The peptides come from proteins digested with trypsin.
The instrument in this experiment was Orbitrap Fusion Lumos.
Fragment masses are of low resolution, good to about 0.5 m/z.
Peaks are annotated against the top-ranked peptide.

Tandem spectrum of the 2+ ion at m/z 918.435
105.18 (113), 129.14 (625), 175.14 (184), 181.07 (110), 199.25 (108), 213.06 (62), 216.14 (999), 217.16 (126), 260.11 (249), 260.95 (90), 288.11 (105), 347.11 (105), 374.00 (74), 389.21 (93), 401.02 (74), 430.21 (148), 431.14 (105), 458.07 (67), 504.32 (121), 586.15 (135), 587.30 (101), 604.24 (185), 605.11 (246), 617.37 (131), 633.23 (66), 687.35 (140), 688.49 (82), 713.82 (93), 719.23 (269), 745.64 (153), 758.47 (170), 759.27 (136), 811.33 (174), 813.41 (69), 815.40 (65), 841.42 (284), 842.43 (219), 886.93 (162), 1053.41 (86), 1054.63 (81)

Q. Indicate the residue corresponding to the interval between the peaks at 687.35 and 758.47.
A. Observed difference: 71.12. Matching residue: alanine (A). Residue mass: 71.04.

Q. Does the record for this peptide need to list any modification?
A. Yes (oxidation on M9).

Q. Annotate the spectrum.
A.
175.14 → y1
288.11 → y2
430.21 → y4
687.35 → y7
758.47 → y8
745.64 → y14²⁺
811.33 → y15²⁺
216.14 → b2
347.11 → b3
604.24 → b5
719.23 → b6
458.07 → b4-NH3
586.15 → b5-H2O
688.49 → y7 iso1

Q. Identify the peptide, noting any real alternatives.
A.
#1 SQMKEDPDM(ox)ASAVAAIR, 99%

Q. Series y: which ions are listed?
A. y1, y2, y4, y7, y8, y14 and y15.

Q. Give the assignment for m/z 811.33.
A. The identity of the m/z 811.33 peak is y15²⁺: the last 15 residues (MKEDPDMASAVAAIR), charge 2+.

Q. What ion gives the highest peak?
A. The ion observed at m/z 216.14 is b2. It represents the first 2 residues (SQ), charge 1+.

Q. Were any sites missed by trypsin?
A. The number of missed sites is 1: after K4.